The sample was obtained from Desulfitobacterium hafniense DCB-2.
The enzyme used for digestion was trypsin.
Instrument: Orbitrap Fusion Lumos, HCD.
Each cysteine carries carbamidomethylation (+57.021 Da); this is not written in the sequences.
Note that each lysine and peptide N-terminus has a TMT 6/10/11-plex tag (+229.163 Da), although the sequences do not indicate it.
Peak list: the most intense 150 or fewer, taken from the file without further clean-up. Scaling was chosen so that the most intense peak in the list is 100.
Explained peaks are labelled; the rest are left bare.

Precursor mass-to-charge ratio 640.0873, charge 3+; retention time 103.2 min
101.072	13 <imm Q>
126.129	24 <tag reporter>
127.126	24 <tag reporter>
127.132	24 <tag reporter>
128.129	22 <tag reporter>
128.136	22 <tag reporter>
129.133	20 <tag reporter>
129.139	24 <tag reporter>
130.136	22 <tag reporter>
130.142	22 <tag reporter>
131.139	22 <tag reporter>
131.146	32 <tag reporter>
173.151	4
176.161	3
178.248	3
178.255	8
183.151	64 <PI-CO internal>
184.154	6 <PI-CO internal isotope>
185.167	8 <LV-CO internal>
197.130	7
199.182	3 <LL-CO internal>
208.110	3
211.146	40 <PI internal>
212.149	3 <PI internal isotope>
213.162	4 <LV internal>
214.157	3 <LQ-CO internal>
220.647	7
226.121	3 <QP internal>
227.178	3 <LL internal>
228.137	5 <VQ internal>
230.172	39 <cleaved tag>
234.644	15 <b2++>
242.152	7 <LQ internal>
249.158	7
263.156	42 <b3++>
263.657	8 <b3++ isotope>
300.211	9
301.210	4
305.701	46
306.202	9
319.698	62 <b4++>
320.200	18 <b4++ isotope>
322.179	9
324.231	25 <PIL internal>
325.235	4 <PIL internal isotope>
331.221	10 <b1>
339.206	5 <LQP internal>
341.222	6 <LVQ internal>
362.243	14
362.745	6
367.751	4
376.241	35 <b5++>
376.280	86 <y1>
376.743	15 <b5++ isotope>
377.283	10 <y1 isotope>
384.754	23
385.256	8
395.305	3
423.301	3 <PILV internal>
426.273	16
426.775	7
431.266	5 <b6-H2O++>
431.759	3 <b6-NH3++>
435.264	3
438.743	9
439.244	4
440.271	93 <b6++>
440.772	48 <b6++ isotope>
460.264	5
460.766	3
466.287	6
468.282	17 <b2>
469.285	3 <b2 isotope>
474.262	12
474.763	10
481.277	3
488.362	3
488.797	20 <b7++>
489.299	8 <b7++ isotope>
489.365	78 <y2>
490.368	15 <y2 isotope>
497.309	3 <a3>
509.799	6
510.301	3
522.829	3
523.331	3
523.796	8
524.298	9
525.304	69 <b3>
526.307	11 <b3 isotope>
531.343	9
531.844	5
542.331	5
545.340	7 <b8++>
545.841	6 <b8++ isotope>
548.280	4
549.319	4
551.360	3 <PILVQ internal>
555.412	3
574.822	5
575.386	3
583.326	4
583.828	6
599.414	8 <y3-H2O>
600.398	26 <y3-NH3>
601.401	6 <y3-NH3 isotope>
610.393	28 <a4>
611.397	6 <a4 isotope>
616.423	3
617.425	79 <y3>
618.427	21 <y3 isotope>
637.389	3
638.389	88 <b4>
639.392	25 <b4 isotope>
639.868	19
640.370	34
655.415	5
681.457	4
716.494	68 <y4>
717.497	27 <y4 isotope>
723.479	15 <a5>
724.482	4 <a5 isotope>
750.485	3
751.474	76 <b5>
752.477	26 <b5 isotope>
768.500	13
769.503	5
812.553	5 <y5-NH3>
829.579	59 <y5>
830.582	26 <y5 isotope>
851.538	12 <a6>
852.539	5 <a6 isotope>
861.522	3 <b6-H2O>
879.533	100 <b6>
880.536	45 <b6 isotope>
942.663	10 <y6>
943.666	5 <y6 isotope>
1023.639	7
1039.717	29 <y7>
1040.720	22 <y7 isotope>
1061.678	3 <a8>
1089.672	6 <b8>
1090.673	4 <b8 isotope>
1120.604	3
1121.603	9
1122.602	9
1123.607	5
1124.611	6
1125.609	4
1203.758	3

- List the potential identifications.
  1. THGLLQPILVQLK: 0.99

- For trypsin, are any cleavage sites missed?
  None present.

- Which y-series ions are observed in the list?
  y1, y2, y3, y4, y5, y6 and y7.

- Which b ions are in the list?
  b1, b2, b3, b4, b5, b6, b7 and b8.

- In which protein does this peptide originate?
  ParB-like partition protein (Dhaf_4953, B8G0K9), residues 58 to 70.